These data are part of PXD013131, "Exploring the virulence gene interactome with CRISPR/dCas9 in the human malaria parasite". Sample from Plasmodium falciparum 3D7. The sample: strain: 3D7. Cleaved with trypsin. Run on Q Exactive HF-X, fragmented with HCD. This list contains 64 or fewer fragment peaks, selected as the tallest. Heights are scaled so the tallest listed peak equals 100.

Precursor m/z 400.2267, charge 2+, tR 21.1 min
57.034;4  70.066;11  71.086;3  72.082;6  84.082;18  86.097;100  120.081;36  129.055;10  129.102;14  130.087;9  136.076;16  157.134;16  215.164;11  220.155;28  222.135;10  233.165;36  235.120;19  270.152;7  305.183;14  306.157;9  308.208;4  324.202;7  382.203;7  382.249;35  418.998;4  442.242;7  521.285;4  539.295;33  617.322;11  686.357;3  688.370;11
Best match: IFPHASK [0.95]
Modified residues: none
Error: +0.0 ppm
Matched intensity: 63%
Backbone bonds with an ion: 3 of 6
From protein: Inosine-5'-monophosphate dehydrogenase (PF3D7_0920800, Q8I2U5)
Protein positions: 215-221
Species: Plasmodium falciparum
Precursor neutral mass: 798.439 Da
Order not shown by the fragments: I1-F2, A5-K7
Ions assigned:
mz,ion
305.18,y3
442.24,y4
539.30,y5
270.15,y5++
129.10,y1-H2O
130.09,y1-NH3
521.29,y5-H2O
233.17,a2
235.12,int(PH)
306.16,int(PHA)
70.07,Imm-P
84.08,Imm-K-NH3
86.10,Imm-L/I
120.08,Imm-F